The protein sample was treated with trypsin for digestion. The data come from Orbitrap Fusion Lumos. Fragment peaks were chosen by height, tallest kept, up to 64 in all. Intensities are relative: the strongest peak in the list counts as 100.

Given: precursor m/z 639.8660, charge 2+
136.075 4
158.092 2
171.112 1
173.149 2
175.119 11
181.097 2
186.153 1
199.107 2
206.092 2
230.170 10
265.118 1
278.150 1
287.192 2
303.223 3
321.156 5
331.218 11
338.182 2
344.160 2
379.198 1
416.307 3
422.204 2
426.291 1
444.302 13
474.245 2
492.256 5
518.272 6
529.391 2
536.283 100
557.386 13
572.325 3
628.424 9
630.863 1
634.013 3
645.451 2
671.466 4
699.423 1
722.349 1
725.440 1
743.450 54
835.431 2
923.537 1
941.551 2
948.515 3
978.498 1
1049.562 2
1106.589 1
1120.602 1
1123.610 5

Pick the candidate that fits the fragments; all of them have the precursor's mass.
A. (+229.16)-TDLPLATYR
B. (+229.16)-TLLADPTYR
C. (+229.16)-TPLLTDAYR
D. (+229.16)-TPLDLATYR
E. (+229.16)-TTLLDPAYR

B - (+229.16)-TLLADPTYR. Series b and y, matched ions: 5 for A, 12 for B, 5 for C, 5 for D and 5 for E.

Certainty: 99%
Peak identities: 175.119 = y1, 338.182 = y2, 536.283 = y4, 722.349 = y6, 835.431 = y7, 948.515 = y8, 331.218 = b1, 444.302 = b2, 557.386 = b3, 628.424 = b4, 743.450 = b5, 941.551 = b7, 158.092 = y1-NH3, 321.156 = y2-NH3, 422.204 = y3-NH3, 518.272 = y4-H2O, 426.291 = b2-H2O, 725.440 = b5-H2O, 923.537 = b7-H2O, 303.223 = a1, 416.307 = a2, 529.391 = a3, 630.863 = p-H2O++, 171.112 = PT-CO internal, 181.097 = PT-H2O internal, 199.107 = PT internal, 265.118 = TY internal, 136.075 = immonium Y, 230.170 = tag ion